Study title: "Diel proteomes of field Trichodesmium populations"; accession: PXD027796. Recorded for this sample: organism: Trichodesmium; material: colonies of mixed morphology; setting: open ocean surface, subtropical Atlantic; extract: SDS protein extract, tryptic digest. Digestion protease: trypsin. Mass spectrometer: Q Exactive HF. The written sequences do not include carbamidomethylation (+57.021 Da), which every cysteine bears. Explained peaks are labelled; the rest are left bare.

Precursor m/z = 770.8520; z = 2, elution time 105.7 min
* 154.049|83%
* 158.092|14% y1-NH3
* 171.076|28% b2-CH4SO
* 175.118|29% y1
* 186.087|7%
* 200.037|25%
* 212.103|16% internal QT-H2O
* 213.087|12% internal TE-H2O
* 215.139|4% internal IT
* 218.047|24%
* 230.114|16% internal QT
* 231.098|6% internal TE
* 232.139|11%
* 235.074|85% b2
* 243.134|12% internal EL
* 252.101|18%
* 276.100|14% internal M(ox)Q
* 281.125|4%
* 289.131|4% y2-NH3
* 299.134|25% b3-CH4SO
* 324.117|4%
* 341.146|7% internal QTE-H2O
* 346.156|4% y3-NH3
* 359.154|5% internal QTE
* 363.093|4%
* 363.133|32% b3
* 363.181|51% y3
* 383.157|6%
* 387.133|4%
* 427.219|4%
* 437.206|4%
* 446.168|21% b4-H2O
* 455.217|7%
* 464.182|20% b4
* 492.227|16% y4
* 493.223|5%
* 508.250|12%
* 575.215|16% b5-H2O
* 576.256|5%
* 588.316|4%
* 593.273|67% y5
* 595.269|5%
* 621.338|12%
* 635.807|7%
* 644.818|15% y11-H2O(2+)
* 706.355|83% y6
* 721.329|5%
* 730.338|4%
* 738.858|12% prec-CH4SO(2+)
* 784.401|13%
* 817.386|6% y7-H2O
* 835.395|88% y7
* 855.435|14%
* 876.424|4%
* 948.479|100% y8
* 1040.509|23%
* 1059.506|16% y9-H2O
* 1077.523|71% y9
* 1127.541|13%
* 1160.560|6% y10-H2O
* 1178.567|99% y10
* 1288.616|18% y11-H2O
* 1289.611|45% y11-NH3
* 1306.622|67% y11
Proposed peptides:
1. SM(ox)QTELEITEGMR, probability 99%
Chemical formula: C61H105N17O25S2
Calculated monoisotopic mass: 1539.6909 Da
Error: -0.9 ppm
Matched intensity: 77%
Observed mass: 1539.689 Da